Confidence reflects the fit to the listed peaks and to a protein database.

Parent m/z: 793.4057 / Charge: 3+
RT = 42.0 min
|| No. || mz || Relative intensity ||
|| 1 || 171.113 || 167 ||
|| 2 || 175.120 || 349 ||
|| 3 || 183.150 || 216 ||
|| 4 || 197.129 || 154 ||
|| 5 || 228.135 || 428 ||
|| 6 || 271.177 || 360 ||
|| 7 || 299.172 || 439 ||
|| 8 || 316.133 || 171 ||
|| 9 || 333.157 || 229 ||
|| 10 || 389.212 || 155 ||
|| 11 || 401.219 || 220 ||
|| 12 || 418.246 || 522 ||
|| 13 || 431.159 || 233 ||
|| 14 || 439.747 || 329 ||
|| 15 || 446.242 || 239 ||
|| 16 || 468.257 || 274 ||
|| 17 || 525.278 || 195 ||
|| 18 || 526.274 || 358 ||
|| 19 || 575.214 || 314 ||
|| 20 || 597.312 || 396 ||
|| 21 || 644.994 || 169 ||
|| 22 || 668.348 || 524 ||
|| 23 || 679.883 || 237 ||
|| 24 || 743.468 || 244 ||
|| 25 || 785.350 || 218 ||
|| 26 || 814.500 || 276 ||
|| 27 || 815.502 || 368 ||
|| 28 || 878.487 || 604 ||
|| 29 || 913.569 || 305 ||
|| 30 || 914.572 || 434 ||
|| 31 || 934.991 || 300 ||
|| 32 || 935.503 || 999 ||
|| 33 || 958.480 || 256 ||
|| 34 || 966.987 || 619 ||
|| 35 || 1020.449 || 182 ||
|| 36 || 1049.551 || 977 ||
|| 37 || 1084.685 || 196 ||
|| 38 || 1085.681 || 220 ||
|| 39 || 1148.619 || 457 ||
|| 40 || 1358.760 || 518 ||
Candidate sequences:
  GLGAFPAM(+15.99)DGSPIVNGPIAGHVER | high, 99%
PTMs: oxidation on M8
Intensity explained: 73%
Cleavages seen: 12 of 23
Measured neutral mass: 2377.195 Da
Fragment assignments: y1 (175.120), y5 (597.312), y6 (668.348), y8 (878.487), y8²⁺ (439.747), y9 (935.503), y9²⁺ (468.257), y10 (1049.551), y10²⁺ (525.278), y11 (1148.619), y13 (1358.760), y13²⁺ (679.883), y19²⁺ (966.987), b2 (171.113), b3 (228.135), b4 (299.172), b5 (446.242), b11 (1020.449), y19-CH4SO²⁺ (934.991), y19-NH3²⁺ (958.480), a4 (271.177), a5 (418.246), internal PAM(+15.99) (316.133), internal PAM(+15.99)D (431.159), internal PAM(+15.99)DGS (575.214)

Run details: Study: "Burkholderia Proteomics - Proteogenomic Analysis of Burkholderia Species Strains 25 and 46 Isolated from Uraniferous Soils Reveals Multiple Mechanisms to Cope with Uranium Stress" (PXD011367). Taxonomy: Burkholderia sp. H5.7(2011). Recorded for this sample: strain: SRS-46; genome: SAMN08567954; material: cells; treatment: untreated (no uranium); dose: 0 µM uranium; time: 1 day; medium: 4 M medium with 0.04% yeast extract. Enzyme: trypsin. These spectra were measured on Q Exactive.